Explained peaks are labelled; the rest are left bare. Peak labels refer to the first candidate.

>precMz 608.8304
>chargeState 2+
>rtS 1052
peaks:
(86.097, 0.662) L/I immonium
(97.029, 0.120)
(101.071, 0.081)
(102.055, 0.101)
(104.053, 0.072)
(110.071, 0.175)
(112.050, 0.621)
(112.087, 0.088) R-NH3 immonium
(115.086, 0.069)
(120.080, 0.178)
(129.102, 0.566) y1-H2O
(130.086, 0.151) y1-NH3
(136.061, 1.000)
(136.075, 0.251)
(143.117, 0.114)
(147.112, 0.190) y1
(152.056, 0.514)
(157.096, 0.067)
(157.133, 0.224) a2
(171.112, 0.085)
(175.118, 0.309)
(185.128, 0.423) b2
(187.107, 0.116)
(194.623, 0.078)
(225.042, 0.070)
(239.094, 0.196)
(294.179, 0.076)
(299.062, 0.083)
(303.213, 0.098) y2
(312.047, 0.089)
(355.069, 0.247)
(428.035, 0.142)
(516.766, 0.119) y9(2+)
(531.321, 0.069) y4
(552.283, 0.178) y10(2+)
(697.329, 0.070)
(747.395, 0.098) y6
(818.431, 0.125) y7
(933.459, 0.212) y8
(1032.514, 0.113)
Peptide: LAVDATDLDRK (0.99)
Mods: none
Chemical formula: C51H89N15O19
Monoisotopic mass: 1215.6459 Da
Precursor mass error: +0.3 ppm
Backbone bonds with an ion: 8 of 10
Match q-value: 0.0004
Protein's organism: Caulobacter vibrioides
Measured neutral mass: 1215.646 Da
Order not shown by the fragments: T6-D7, L8-D9

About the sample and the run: The origin of the sample is Caulobacter vibrioides NA1000. Recorded for this sample: strain: NA1000; material: cells; genotype: wild type; time: exponential phase; medium: PYE; extract: SCX fraction, IMAC phosphopeptide enrichment. The protease used was trypsin. Peptides were fragmented with HCD and the spectra were recorded on Q Exactive.